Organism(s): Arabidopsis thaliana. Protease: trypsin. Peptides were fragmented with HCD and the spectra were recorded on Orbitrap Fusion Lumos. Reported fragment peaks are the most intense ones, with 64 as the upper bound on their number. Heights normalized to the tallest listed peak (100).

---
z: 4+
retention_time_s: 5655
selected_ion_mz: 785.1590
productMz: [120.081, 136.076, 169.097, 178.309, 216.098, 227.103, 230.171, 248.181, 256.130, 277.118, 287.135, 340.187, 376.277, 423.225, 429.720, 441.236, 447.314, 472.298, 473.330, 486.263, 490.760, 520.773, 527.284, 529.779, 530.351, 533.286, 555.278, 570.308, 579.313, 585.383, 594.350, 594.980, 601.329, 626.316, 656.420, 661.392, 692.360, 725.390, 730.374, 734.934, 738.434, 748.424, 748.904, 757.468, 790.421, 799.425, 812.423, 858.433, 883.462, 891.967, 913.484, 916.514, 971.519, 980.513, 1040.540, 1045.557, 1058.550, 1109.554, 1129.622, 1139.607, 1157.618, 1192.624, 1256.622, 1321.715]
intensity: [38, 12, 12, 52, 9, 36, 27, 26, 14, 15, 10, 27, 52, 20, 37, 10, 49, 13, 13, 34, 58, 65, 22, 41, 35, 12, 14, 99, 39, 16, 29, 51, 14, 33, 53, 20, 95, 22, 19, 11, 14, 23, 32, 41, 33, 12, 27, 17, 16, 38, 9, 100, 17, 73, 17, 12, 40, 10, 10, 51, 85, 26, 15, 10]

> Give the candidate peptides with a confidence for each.
[TMT6plex]-AYHEQLSVPEITNAVFEPASMM[Oxidation]AK[TMT6plex] 0.95

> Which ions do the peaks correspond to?
376.277 y1 +K[TMT6plex], 447.314 y2 +A, 594.350 y3 +M[Oxidation], 725.390 y4 +M, 812.423 y5 +S, 883.462 y6 +A, 980.513 y7 +P, 490.760 y7²⁺, 1109.554 y8 +E, 555.278 y8²⁺, 1256.622 y9 +F, 1040.540 y17²⁺, 601.329 b3 +[TMT6plex]-AYH, 730.374 b4 +E, 858.433 b5 +Q, 429.720 b5²⁺, 971.519 b6 +L, 486.263 b6²⁺, 1058.550 b7 +S, 529.779 b7²⁺, 1157.618 b8 +V, 579.313 b8²⁺, 692.360 b10²⁺ +PE, 748.904 b11²⁺ +I, 799.425 b12²⁺ +T, 891.967 b14²⁺ +NA, 530.351 y3-CH4SO, 661.392 y4-CH4SO, 748.424 y5-CH4SO, 916.514 y7-CH4SO, 1045.557 y8-CH4SO, 1192.624 y9-CH4SO, 520.773 b7-H2O²⁺, 1139.607 b8-H2O, 570.308 b8-H2O²⁺, 790.421 b12-H2O²⁺, 1129.622 a8, 169.097 int(PA), 216.098 int(TN), 227.103 int(PE), 256.130 int(PAS), 277.118 int(FE), 287.135 int(TNA), 340.187 int(PEI), 441.236 int(PEIT), 626.316 int(PEITNA), 120.081 imm F, 136.076 imm Y, 230.171 tag ion

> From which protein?
Tubulin alpha-5 chain (TUBA5, B9DHQ0), residues 281 to 304; it is shared, with other genes numbering 1.

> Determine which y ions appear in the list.
y1, y2, y3, y4, y5, y6, y7, y8, y9 and y17.